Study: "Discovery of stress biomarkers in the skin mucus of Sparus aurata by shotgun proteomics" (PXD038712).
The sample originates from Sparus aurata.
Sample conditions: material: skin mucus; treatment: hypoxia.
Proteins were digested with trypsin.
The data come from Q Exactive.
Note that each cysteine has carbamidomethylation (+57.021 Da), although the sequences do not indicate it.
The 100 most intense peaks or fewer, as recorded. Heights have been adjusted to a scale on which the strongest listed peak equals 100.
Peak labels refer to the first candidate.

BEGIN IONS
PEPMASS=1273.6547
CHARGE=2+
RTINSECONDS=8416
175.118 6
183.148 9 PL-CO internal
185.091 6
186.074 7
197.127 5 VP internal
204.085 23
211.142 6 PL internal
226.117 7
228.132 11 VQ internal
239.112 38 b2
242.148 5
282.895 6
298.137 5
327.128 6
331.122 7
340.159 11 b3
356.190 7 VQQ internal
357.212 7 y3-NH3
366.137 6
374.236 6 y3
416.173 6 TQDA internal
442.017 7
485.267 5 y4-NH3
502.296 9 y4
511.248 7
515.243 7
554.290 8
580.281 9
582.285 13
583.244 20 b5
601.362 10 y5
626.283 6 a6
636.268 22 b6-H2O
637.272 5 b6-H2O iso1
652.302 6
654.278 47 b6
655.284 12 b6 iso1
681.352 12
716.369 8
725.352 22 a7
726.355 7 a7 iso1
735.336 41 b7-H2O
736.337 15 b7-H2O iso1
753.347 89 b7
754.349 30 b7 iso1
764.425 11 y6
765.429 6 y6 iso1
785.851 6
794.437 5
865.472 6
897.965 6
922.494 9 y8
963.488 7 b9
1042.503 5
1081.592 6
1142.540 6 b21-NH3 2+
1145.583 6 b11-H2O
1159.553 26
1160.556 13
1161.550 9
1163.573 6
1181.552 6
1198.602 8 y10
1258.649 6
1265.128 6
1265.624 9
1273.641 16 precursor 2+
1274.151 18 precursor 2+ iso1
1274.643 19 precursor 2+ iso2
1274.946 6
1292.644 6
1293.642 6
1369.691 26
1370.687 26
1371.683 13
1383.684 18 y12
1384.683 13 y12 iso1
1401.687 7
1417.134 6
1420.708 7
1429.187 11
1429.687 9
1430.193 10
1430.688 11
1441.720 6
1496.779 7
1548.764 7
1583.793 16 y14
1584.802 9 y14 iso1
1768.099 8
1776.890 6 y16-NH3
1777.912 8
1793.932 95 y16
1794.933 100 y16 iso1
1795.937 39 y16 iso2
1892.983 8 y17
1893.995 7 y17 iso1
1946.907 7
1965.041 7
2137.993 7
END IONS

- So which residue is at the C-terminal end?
  Lysine, symbol K.

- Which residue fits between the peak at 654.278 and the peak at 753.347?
  It works out to 99.069, which fits valine (V) (residue mass 99.068).

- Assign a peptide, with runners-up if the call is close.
  THTQDAVPLSLGQEFSAYVQQVK
Confidence in the match: good
Next best: nothing close

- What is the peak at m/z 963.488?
  The peak at m/z 963.488 is the ion b9, which here means the first 9 residues (THTQDAVPL), charge 1+.

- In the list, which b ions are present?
  b2, b3, b5, b6, b7 and b9.